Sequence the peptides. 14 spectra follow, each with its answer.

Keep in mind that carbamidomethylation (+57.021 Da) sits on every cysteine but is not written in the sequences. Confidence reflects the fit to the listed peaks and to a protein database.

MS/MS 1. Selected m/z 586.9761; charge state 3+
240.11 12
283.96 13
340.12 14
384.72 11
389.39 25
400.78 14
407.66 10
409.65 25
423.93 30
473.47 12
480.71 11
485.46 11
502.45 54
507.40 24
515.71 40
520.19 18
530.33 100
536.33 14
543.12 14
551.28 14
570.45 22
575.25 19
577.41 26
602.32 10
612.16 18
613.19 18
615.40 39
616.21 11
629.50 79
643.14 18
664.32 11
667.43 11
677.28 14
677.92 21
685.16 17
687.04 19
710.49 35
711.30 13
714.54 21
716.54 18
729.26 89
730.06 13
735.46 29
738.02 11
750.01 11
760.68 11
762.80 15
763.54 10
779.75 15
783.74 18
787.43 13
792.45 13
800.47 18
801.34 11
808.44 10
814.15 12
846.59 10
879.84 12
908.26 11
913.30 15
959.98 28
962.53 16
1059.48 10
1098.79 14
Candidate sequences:
* AYDRNPELANLIVDR: near certain, 99%
Modifications: none | Elemental formula: C76H123N23O25 | Explained intensity: 37% | Bond coverage: 8 of 14 | Precursor neutral mass: 1757.906 Da
What each peak is: y3 389.39, y4 502.45, y5 615.40, y6 729.26, y7 800.47, y7++ 400.78, y10++ 570.45, b7 846.59, b7++ 423.93, b9++ 515.71, b11++ 629.50, b13++ 735.46, b5-H2O 602.32, y5 iso1 616.21, y6 iso1 730.06, y7 iso1 801.34

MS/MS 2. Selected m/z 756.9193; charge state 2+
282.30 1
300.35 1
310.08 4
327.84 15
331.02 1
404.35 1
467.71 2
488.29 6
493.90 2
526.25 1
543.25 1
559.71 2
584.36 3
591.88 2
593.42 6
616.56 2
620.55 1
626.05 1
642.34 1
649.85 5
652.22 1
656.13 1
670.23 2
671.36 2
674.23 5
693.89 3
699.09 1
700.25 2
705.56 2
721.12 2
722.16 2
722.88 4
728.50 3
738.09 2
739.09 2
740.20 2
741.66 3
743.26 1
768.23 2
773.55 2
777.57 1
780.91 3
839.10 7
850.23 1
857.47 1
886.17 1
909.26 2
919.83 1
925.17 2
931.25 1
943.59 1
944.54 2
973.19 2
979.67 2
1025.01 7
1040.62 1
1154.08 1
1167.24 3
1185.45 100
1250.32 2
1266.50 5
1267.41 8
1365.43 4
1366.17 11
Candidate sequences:
* [Acetyl]-ATIPDSLVWELVK: near certain, 99%
Modifications: acetylation on the N-terminus | Elemental formula: C71H113N15O21 | Explained intensity: 59% | Bond coverage: 6 of 12 | Precursor neutral mass: 1511.824 Da
What each peak is: y4 488.29, y5 674.23, y10 1185.45, y10++ 593.42, y11++ 649.85, y12++ 700.25, b3 327.84, b8 839.10, b11 1267.41, y10-H2O++ 584.36, b3-H2O 310.08

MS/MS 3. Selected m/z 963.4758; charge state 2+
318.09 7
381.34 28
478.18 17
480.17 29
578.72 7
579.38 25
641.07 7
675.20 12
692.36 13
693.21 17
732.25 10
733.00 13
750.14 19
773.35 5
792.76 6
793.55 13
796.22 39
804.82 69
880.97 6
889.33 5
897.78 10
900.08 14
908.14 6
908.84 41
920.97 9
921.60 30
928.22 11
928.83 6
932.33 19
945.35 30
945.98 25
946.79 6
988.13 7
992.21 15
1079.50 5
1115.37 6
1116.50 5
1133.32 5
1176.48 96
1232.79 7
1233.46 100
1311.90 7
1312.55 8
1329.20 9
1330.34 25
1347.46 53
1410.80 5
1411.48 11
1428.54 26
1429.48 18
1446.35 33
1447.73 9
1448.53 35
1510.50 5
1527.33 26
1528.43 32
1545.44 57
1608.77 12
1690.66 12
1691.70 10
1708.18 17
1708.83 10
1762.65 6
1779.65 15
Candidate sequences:
* MWCTNGPSAQTLVVYAK: near certain, 99%
Modifications: only the fixed ones | Elemental formula: C85H132N22O25S2 | Explained intensity: 64% | Bond coverage: 14 of 16 | Precursor neutral mass: 1924.937 Da
What each peak is: y3 381.34, y4 480.17, y5 579.38, y6 692.36, y7 793.55, y8 921.60, y10 1079.50, y11 1176.48, y12 1233.46, y14 1448.53, y15 1608.77, y15++ 804.82, y16++ 897.78, b2 318.09, b3 478.18, b5 693.21, b6 750.14, b10 1133.32, b13 1446.35, b14 1545.44, b15 1708.83, b16 1779.65, b6-H2O 732.25, b6-NH3 733.00, b9-NH3 988.13, b10-H2O 1115.37, b13-H2O 1428.54, b15-H2O 1690.66, b16-NH3 1762.65, b5-H2O or y6-NH3 675.20, b12 or y13 1347.46, b10-H2O iso1 1116.50

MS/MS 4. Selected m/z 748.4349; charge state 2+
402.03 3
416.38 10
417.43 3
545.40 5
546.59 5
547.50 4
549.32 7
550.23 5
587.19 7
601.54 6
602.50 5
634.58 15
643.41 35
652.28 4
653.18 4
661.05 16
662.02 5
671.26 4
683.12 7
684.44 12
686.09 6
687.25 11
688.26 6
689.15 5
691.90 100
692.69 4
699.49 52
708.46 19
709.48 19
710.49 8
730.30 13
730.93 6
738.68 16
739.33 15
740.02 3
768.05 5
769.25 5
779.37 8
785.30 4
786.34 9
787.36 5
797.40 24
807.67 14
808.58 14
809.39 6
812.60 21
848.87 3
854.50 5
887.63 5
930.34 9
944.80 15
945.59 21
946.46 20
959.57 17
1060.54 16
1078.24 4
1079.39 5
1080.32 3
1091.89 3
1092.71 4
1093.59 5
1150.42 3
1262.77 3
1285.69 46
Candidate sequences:
* LPPQTFIPLQSVR: near certain, 99%
Modifications: none | Elemental formula: C70H114N18O18 | Explained intensity: 48% | Bond coverage: 6 of 12 | Precursor neutral mass: 1494.855 Da
What each peak is: y6 699.49, y7 812.60, y8 959.57, y9 1060.54, y11 1285.69, y11++ 643.41, y12++ 691.90, b6 684.44, b7 797.40, y11-H2O++ 634.58, b7-H2O 779.37, precursor-H2O++ 739.33

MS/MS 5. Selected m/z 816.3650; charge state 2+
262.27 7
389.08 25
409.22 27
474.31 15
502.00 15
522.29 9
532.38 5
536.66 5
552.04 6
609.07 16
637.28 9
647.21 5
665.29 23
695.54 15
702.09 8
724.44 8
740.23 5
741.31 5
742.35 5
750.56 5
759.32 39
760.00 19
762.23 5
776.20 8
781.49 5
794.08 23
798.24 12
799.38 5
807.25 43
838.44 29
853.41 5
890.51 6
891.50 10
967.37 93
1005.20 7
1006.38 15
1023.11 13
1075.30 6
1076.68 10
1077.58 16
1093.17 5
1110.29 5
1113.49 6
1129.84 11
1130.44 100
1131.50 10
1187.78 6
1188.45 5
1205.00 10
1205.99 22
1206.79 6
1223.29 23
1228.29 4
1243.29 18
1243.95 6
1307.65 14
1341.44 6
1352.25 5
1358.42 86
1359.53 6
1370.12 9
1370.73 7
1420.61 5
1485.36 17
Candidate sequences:
* LCDLYENDSIFDK: near certain, 99%
Modifications: only the fixed ones | Elemental formula: C71H106N16O26S | Explained intensity: 66% | Bond coverage: 10 of 12 | Precursor neutral mass: 1630.715 Da
What each peak is: y3 409.22, y4 522.29, y5 609.07, y7 838.44, y8 967.37, y9 1130.44, y10 1243.29, y11 1358.42, y12++ 760.00, b3 389.08, b4 502.00, b5 665.29, b6 794.08, b8 1023.11, b9 1110.29, b10 1223.29, b12 1485.36, y11-NH3 1341.44, b5-H2O 647.21, b6-H2O 776.20, b8-H2O 1005.20, b9-NH3 1093.17, b11-H2O 1352.25, a5 637.28, precursor-H2O++ 807.25, y9 iso1 1131.50, y11 iso1 1359.53

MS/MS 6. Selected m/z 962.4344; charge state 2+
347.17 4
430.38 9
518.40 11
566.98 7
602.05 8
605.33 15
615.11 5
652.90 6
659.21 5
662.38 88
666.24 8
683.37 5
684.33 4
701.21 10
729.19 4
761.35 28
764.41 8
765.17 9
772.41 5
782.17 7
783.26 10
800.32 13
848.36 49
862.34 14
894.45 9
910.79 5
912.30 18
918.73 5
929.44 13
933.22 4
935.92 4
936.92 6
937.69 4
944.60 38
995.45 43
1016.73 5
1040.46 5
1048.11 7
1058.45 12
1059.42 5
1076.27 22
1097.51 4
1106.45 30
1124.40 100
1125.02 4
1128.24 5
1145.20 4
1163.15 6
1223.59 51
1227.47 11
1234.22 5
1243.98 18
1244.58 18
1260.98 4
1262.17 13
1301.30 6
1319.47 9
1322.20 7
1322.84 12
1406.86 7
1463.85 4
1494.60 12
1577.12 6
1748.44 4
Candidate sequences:
* SLNDGDVVEFSVGSGNDGR: near certain, 99%
Modifications: none | Elemental formula: C78H122N24O33 | Explained intensity: 69% | Bond coverage: 13 of 18 | Precursor neutral mass: 1922.854 Da
What each peak is: y3 347.17, y5 518.40, y6 605.33, y7 662.38, y8 761.35, y9 848.36, y10 995.45, y11 1124.40, y12 1223.59, y13 1322.84, y15 1494.60, y17++ 862.34, b4 430.38, b6 602.05, b7 701.21, b8 800.32, b9 929.44, b10 1076.27, b13 1319.47, b14 1406.86, b15 1463.85, y13-H2O++ 652.90, b7-H2O 683.37, b8-H2O 782.17, b8-NH3 783.26, b9-NH3 912.30, b10-H2O 1058.45, b12-H2O 1244.58, a8 772.41

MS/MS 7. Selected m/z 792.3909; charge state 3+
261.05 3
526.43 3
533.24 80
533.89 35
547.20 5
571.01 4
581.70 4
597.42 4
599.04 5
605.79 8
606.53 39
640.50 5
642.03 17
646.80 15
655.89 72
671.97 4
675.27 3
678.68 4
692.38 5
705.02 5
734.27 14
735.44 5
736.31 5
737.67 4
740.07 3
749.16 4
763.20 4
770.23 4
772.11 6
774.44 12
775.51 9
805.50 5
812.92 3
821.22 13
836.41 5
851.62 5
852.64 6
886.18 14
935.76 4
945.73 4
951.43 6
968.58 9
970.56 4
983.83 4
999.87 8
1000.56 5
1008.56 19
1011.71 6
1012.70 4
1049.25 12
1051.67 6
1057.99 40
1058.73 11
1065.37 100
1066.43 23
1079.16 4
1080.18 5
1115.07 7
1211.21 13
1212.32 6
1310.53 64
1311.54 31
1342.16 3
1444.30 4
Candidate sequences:
* FLVADGAHVDADVPYAEVEVMK: near certain, 99%
Modifications: none | Elemental formula: C107H163N25O34S | Explained intensity: 70% | Bond coverage: 10 of 21 | Precursor neutral mass: 2374.151 Da
What each peak is: y6 734.27, y7 805.50, y8 968.58, y9 1065.37, y9++ 533.24, y11++ 640.50, y15++ 851.62, y19++ 1008.56, y20++ 1057.99, b12 1211.21, b12++ 606.53, b13 1310.53, b13++ 655.89, b16++ 821.22, b17++ 886.18, y8-NH3 951.43, b13-H2O++ 646.80, b20++ or y20-H2O++ 1049.25, y6 iso1 735.44, y9 iso1 1066.43, b12 iso1 1212.32, b13 iso1 1311.54

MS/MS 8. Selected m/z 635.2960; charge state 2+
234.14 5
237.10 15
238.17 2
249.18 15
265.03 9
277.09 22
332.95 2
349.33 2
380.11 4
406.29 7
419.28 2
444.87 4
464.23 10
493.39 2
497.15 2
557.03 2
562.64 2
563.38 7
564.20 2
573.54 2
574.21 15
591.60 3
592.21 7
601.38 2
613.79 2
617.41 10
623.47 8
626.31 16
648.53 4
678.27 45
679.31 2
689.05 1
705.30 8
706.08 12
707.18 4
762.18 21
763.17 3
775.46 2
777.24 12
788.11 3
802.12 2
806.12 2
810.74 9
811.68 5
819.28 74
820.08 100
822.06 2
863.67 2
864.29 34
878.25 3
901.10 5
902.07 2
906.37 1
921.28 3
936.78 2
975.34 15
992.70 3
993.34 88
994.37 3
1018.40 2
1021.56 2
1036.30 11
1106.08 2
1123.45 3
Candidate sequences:
* YLESVDVDDSK: near certain, 99%
Modifications: none | Elemental formula: C54H84N12O23 | Explained intensity: 48% | Bond coverage: 9 of 10 | Precursor neutral mass: 1268.577 Da
What each peak is: y2 234.14, y4 464.23, y5 563.38, y6 678.27, y7 777.24, y8 864.29, y9 993.34, b2 277.09, b3 406.29, b4 493.39, b5 592.21, b8 921.28, b9 1036.30, b10 1123.45, y9-H2O 975.34, b5-H2O 574.21, a2 249.18, precursor-H2O++ 626.31, y5 iso1 564.20, y6 iso1 679.31, y9 iso1 994.37

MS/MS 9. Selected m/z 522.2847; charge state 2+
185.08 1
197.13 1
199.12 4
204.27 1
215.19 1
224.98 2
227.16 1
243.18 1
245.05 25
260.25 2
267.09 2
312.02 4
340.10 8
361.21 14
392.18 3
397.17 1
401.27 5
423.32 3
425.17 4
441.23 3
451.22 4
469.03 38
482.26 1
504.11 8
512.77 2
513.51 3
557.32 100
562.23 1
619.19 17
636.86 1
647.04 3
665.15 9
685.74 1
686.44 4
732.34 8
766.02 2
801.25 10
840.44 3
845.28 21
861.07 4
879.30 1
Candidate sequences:
* ELDEPVTLK: near certain, 99%
Modifications: none | Elemental formula: C46H78N10O17 | Explained intensity: 58% | Bond coverage: 4 of 8 | Precursor neutral mass: 1042.555 Da
What each peak is: y3 361.21, y5 557.32, y6 686.44, y7 801.25, y7++ 401.27, y7-H2O++ 392.18, b3-H2O 340.10, b4-H2O 469.03, b6-H2O 665.15

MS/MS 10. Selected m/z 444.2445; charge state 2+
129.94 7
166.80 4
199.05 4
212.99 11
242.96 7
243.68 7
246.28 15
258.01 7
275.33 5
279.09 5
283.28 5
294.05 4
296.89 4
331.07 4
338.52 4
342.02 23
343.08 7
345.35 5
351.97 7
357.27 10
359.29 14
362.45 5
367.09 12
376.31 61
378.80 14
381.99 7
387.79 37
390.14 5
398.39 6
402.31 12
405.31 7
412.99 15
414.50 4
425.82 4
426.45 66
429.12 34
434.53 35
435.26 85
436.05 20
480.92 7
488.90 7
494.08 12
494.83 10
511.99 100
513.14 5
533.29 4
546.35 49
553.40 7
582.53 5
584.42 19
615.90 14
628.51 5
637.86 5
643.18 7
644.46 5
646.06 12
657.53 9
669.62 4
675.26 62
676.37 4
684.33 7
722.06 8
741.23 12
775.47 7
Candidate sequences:
* [Acetyl]-AVEVATQK: near certain, 98%
Modifications: acetylation on the N-terminus | Elemental formula: C38H66N10O14 | Explained intensity: 33% | Bond coverage: 4 of 7 | Precursor neutral mass: 886.474 Da
What each peak is: y5 546.35, y6 675.26, y7++ 387.79, b2 212.99, b3 342.02, b7 741.23, y1-NH3 129.94, y2-NH3 258.01, y7-H2O++ 378.80, b5-H2O 494.08, precursor-H2O++ 435.26, y6 iso1 676.37

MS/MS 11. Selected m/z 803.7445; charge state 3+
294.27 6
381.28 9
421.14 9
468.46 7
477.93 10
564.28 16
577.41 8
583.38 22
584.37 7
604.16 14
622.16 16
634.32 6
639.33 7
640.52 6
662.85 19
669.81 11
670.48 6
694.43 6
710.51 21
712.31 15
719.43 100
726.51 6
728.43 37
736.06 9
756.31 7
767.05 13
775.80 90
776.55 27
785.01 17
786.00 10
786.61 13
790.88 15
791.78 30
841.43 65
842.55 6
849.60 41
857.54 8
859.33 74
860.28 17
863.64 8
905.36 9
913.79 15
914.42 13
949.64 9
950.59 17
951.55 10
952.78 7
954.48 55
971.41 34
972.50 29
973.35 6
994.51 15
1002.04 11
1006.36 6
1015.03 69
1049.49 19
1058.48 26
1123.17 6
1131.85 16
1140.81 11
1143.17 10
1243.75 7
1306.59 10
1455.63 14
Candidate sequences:
* RDEDLLVLPTDAVLFEDSSFK: near certain, 99%
Modifications: none | Elemental formula: C108H169N25O37 | Explained intensity: 68% | Bond coverage: 11 of 20 | Precursor neutral mass: 2408.212 Da
What each peak is: y2 294.27, y3 381.28, y5 583.38, y6 712.31, y7 859.33, y8 972.50, y13 1455.63, y13++ 728.43, y14++ 785.01, b7 841.43, b8 954.48, b8++ 477.93, b11++ 634.32, b12++ 669.81, b13++ 719.43, b14++ 775.80, b15++ 849.60, b16++ 913.79, b17++ 971.41, b18++ 1015.03, b19++ 1058.48, y6-H2O 694.43, b13-H2O++ 710.51, b14-H2O++ 767.05, b19-H2O++ 1049.49, b20-H2O++ 1123.17, y5 iso1 584.37, b7 iso1 842.55, y7 iso1 860.28, y8 iso1 973.35

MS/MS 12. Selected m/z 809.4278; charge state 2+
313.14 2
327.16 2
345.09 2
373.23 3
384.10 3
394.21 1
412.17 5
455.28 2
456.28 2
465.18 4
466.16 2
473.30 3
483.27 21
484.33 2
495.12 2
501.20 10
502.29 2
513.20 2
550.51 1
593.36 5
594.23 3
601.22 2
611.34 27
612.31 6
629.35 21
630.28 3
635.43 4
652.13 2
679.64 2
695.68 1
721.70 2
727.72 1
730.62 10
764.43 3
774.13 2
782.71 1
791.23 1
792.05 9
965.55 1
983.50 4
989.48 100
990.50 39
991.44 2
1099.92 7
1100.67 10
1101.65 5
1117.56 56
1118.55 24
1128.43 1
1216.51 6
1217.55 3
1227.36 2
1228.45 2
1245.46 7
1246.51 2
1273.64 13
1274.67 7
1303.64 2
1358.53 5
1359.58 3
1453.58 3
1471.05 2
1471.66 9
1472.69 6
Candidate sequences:
* ASGEGVQPQEYVLIK: near certain, 99%
Modifications: none | Elemental formula: C72H116N18O24 | Explained intensity: 84% | Bond coverage: 10 of 14 | Precursor neutral mass: 1616.841 Da
What each peak is: y3 373.23, y5 635.43, y6 764.43, y8 989.48, y9 1117.56, y10 1216.51, y11 1273.64, y13++ 730.62, b4 345.09, b6 501.20, b7 629.35, b10 983.50, b12 1245.46, b13 1358.53, b14 1471.66, y4-NH3 455.28, y9-NH3 1100.67, b4-H2O 327.16, b5-H2O 384.10, b6-H2O 483.27, b7-H2O 611.34, b11-H2O 1128.43, b14-H2O 1453.58, a6 473.30, b6-H2O iso1 484.33, b6 iso1 502.29, b7 iso1 630.28, y8 iso1 990.50, y9-NH3 iso1 1101.65, y9 iso1 1118.55, b12 iso1 1246.51, y11 iso1 1274.67, b13 iso1 1359.58, b14 iso1 1472.69

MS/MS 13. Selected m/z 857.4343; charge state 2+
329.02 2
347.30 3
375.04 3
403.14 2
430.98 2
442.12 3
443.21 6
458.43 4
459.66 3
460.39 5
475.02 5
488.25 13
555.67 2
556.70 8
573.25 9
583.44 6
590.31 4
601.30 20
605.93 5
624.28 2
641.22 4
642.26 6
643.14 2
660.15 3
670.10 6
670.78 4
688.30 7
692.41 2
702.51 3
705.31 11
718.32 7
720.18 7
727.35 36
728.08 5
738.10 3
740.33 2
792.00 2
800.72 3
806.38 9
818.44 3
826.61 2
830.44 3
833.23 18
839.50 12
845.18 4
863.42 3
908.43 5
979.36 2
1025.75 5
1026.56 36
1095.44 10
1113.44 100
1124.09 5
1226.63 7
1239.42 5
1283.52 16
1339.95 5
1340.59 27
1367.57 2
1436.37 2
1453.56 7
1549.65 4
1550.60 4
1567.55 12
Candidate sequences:
* LFIGGISYGTDDQSLK: near certain, 99%
Modifications: none | Elemental formula: C77H120N18O26 | Explained intensity: 67% | Bond coverage: 13 of 15 | Precursor neutral mass: 1712.854 Da
What each peak is: y3 347.30, y5 590.31, y6 705.31, y7 806.38, y8 863.42, y9 1026.56, y10 1113.44, y11 1226.63, y12 1283.52, y12++ 642.26, y13 1340.59, y13++ 670.78, y14++ 727.35, b5 488.25, b6 601.30, b9 908.43, b12 1239.42, b13 1367.57, b15 1567.55, y10-H2O 1095.44, b6-H2O 583.44, b15-H2O 1549.65, a4 403.14, a5 460.39, y5-NH3 or a6 573.25

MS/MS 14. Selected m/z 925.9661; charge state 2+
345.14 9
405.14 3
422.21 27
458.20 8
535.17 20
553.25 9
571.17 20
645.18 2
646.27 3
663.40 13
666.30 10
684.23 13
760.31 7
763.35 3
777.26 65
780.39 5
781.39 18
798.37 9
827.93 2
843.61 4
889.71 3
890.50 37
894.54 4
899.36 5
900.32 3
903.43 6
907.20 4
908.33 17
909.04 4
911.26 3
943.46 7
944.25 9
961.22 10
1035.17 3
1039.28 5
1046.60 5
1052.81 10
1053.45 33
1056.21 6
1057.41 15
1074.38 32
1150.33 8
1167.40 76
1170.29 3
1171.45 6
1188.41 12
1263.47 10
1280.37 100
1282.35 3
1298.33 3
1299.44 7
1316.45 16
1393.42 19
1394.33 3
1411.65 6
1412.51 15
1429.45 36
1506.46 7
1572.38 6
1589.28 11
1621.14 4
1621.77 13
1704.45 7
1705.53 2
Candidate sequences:
* TQDLILNYINQLCDK: near certain, 99%
Modifications: only the fixed ones | Elemental formula: C80H131N21O27S | Explained intensity: 86% | Bond coverage: 11 of 14 | Precursor neutral mass: 1849.918 Da
What each peak is: y3 422.21, y4 535.17, y5 663.40, y6 777.26, y7 890.50, y8 1053.45, y9 1167.40, y10 1280.37, y11 1393.42, y12 1506.46, y13 1621.77, b3 345.14, b4 458.20, b5 571.17, b6 684.23, b7 798.37, b8 961.22, b9 1074.38, b10 1188.41, b11 1316.45, b12 1429.45, y3-NH3 405.14, y5-H2O 645.18, y5-NH3 646.27, y6-NH3 760.31, y9-NH3 1150.33, y10-NH3 1263.47, b5-H2O 553.25, b6-H2O 666.30, b7-H2O 780.39, b7-NH3 781.39, b8-H2O 943.46, b8-NH3 944.25, b9-NH3 1057.41, b10-NH3 1171.45, b11-NH3 1299.44, b12-H2O 1411.65, b12-NH3 1412.51, a9 1046.60, y11 iso1 1394.33

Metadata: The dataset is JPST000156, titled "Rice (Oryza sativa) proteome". The sample derives from Oryza sativa. The peptides result from digestion with trypsin. Instrument = LTQ Orbitrap. Fragment tolerance: 0.5 m/z.